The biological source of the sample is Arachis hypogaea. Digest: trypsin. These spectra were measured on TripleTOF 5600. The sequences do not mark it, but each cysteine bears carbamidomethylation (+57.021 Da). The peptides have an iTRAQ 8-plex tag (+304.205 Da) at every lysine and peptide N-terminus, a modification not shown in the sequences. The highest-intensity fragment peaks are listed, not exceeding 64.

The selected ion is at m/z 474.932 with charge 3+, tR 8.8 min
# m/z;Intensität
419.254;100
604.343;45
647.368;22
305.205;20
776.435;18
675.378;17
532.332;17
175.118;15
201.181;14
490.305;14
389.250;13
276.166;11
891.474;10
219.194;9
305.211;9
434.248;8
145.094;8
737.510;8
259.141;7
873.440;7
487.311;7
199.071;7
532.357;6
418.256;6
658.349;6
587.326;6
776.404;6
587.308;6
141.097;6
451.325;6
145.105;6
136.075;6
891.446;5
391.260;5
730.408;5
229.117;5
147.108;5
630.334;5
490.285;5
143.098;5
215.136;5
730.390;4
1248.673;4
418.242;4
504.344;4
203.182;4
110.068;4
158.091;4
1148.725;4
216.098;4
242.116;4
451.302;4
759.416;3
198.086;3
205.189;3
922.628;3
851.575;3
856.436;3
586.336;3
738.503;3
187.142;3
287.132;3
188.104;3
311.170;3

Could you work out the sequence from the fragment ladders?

In neutral form, the 3+ precursor at m/z 474.932 has a mass of 1421.774 Da.

In the y series, reading runs from the C-terminus and begins at water plus a proton (19.018):
y1 175.118: +156.100 = R
y2 276.166: +101.048 = T
y3 389.250: +113.084 = L/I
y4 490.305: +101.055 = T
y5 604.343: +114.038 = N
y6 675.378: +71.035 = A
y7 776.435: +101.057 = T
y8 891.446: +115.011 = D
Remainder from the last y ion to MH+: 531.34 = a gap that may be A + R, or L/I + N, or Q + V, after taking off the terminal +304.21 (this step gives no order)

b ions in order from the N-terminus, measured from a proton (1.007):
b1 419.254: +418.247 = N with the terminal +304.21
b2 532.332: +113.078 = L/I
b3 647.368: +115.036 = D
b ion 1248.673: +601.305 = an unassigned stretch
Gap between the last b ion and the whole peptide (MH+, less water): 156.10 = R

Peptide match NIDTANTLTR; calc. mass 1421.778 Da. Telling L from I takes more than these masses.

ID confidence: confident
Annotated peaks: 419.254 b1+, 604.343 y5+, 647.368 b3+, 776.435 y7+, 675.378 y6+, 532.332 b2+, 175.118 y1+, 490.305 y4+, 389.250 y3+, 276.166 y2+, 305.211 tag ion, 259.141 y2-NH3+, 873.440 y8-H2O+, 658.349 y6-NH3+, 587.308 y5-NH3+, 891.446 y8+, 391.260 a1+, 730.408 b4-H2O+, 229.117 int ID, 630.334 b3-NH3+, 1248.673 b9+, 504.344 a2+, 158.091 y1-NH3+, 216.098 int NT, 198.086 int NT-H2O, 586.336 y5-H2O+, 287.132 int TAN, 188.104 int NT-CO